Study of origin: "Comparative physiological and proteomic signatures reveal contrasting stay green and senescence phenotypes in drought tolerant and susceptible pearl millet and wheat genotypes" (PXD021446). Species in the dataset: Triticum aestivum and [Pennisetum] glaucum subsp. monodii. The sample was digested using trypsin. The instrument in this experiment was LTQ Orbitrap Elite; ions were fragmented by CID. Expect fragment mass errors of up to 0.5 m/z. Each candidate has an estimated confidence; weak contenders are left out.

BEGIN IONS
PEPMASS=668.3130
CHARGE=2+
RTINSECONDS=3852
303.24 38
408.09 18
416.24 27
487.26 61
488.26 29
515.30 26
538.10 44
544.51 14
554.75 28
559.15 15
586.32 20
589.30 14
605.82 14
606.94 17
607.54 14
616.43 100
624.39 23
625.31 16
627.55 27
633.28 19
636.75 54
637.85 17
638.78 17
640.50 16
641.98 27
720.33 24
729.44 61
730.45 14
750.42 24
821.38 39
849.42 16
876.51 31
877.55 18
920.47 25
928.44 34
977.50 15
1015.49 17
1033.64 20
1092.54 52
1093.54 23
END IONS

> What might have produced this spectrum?
- DQDTM(+15.99)IEAIQR (0.99)

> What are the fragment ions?
y2 at 303.24, y3 at 416.24, y4 at 487.26, y5 at 616.43, y6 at 729.44, y7 at 876.51, y8 at 977.50, y9 at 1092.54, b6 at 720.33, b7 at 849.42, b8 at 920.47, b9 at 1033.64, b5-H2O at 589.30, b9-H2O at 1015.49, y6 iso1 at 730.45, y7 iso1 at 877.55, y9 iso1 at 1093.54